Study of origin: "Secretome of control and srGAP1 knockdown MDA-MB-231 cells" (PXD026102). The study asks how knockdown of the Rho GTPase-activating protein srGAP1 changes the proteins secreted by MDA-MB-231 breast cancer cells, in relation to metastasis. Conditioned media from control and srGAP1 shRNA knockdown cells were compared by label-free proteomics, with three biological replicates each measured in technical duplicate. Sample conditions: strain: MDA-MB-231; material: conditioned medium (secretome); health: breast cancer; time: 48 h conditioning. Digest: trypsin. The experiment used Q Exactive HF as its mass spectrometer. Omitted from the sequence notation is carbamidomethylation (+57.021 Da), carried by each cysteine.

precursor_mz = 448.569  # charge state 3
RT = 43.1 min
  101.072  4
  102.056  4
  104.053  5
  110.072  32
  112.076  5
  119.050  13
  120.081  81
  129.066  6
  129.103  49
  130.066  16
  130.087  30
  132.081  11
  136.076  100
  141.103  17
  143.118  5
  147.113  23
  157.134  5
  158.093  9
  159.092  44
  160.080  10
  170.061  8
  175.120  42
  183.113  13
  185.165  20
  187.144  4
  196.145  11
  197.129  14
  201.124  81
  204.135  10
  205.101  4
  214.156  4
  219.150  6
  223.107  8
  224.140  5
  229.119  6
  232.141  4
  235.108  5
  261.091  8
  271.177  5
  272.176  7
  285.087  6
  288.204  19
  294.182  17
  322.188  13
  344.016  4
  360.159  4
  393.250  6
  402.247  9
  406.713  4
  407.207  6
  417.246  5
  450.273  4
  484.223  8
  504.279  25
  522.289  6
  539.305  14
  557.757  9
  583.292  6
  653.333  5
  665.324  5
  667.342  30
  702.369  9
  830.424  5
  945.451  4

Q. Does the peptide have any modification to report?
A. No, none to report.

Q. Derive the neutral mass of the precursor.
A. 1342.685 Da [(m/z − 1.00728) × 3].

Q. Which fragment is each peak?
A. y1 +R = 175.120 | y2 +L = 288.204 | y3 +N = 402.247 | y4 +H = 539.305 | y5 +Y = 702.369 | y6 +Q = 830.424 | y7 +D = 945.451 | y1-NH3 = 158.093 | y2-NH3 = 271.177 | y6-NH3++ = 407.207 | y8-NH3++ = 557.757 | a2 = 185.165 | imm Q = 101.072 | imm H = 110.072 | imm Y = 136.076 | imm W = 159.092

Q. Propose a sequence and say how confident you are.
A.
1. VLWDQYHNLR [99%]